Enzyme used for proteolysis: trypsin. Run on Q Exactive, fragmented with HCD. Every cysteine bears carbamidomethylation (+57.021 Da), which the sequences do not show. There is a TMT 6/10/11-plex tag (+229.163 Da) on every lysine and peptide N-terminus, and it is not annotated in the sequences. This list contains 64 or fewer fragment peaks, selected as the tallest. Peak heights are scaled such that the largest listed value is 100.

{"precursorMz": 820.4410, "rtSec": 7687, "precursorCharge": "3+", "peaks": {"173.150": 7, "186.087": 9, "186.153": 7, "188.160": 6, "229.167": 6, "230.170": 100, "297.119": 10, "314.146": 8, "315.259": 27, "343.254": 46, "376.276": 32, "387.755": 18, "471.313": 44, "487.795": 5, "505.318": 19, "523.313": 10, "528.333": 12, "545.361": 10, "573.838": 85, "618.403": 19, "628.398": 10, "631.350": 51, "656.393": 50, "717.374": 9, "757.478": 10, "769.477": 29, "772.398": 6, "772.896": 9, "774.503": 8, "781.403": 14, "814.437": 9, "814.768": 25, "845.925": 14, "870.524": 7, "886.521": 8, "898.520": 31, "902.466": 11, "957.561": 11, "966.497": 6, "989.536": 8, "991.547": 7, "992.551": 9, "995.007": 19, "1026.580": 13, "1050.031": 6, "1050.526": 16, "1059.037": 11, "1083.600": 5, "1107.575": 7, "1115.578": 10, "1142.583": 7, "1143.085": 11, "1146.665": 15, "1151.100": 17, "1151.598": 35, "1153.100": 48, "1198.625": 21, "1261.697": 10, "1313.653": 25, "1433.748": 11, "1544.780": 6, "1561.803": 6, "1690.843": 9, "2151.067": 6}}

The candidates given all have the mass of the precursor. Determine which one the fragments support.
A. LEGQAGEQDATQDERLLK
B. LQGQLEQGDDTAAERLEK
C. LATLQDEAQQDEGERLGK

Choose B, LQGQLEQGDDTAAERLEK. Count of matched b and y ions: 3 for A, 31 for B and 3 for C.

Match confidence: 99%
Annotation: 186.087: QG internal; 230.170: tag ion; 314.146: QGQ internal; 315.259: a(1); 343.254: b(1); 376.276: y(1); 387.755: y(4)^2; 471.313: b(2); 487.795: y(6)^2; 505.318: y(2); 523.313: y(7)^2; 528.333: b(3); 573.838: y(8)^2; 618.403: y(3); 628.398: a(4); 631.350: y(9)^2; 656.393: b(4); 717.374: y(11)^2; 757.478: y(4)-17; 769.477: b(5); 772.398: y(12)-18^2; 772.896: y(12)-17^2; 774.503: y(4); 781.403: y(12)^2; 814.437: p-18^3; 814.768: p-17^3; 845.925: y(13)^2; 870.524: a(6); 886.521: y(5)-17; 898.520: b(6); 902.466: y(14)^2; 957.561: y(6)-17; 966.497: y(15)^2; 995.007: y(16)^2; 1026.580: b(7); 1050.031: y(17)-18^2; 1050.526: y(17)-17^2; 1059.037: y(17)^2; 1083.600: b(8); 1146.665: y(8); 1198.625: b(9); 1261.697: y(9); 1313.653: b(10); 1433.748: y(11); 1544.780: y(12)-17; 1561.803: y(12); 1690.843: y(13)